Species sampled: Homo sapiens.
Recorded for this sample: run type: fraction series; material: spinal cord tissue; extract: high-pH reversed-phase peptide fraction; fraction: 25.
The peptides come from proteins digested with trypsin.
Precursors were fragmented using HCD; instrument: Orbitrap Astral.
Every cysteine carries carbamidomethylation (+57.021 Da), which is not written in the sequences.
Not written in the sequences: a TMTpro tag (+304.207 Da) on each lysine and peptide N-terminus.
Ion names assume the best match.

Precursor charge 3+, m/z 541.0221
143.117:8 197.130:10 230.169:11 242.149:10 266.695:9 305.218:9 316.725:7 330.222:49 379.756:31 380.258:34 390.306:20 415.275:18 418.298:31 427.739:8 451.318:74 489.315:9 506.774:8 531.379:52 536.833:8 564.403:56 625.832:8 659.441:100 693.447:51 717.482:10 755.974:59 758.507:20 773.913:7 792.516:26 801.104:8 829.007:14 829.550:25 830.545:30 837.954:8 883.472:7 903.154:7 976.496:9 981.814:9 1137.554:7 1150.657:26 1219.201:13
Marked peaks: y1 +K at 451.318 | y2 +L at 564.403 | y3 +E at 693.447 | y4 +V at 792.516 | b1 +I at 418.298 | b2 +I at 531.379 | b3 +Q at 659.441 | b4 +V at 758.507 | b5 +A at 829.550 | y7-H2O^2+ at 536.833 | a1 at 390.306 | int(IQ) at 242.149
Peptide call: IIQVAVELK
Reliability: near certain
Close rivals: nothing close
Modified residues: only the fixed ones; Formula: C63[13C]14H135N13[15N]4O19; Monoisotopic mass: 1620.0471 Da; Precursor error: -1.6 ppm; Matched intensity: 52%; Bond coverage: 8 of 8; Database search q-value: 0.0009; Organism: Homo sapiens; Residues whose order the peaks leave open: none